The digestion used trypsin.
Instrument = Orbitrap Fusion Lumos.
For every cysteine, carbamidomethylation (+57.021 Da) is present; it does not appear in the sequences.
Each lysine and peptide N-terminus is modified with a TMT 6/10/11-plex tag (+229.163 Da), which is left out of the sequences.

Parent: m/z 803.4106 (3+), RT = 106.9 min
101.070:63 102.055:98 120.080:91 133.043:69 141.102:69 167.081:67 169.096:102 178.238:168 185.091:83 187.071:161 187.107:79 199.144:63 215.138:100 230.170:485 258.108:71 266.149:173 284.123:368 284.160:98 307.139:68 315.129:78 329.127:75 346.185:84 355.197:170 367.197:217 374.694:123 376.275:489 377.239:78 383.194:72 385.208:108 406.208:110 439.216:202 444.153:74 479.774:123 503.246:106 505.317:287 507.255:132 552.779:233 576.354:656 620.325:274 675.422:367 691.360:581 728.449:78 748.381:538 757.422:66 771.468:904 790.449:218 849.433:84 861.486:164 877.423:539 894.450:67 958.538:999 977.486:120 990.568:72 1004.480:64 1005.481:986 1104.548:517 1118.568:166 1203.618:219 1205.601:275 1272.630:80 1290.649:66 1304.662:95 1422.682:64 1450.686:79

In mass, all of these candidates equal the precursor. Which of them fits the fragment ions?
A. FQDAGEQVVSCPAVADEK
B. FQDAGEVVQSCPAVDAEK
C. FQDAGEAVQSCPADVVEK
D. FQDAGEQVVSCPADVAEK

The answer is FQDAGEQVVSCPADVAEK, option D. A count of matched b and y ions gives 19 for A, 17 for B, 7 for C and 21 for D.

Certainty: confident
Ions assigned: 101.070 is Imm-Q, 102.055 is Imm-E, 120.080 is Imm-F, 133.043 is Imm-C(cam), 141.102 is int. PA-CO, 169.096 is int. PA, 187.071 is int. DA, 187.107 is int. VS, 199.144 is int. VV, 230.170 is whole tag, 258.108 is int. EQ, 284.123 is int. PAD, 315.129 is int. QDA, 329.127 is int. CPA, 376.275 is y1, 377.239 is b1, 383.194 is int. PADV, 444.153 is int. CPAD, 479.774 is y7^2+, 505.317 is y2, 576.354 is y3, 620.325 is b3, 675.422 is y4, 691.360 is b4, 748.381 is b5, 790.449 is y5, 849.433 is a6, 861.486 is y6, 877.423 is b6, 958.538 is y7, 977.486 is a7, 1005.481 is b7, 1104.548 is b8, 1118.568 is y8, 1203.618 is b9, 1205.601 is y9, 1272.630 is b10-H2O, 1290.649 is b10, 1304.662 is y10, 1422.682 is a11, 1450.686 is b11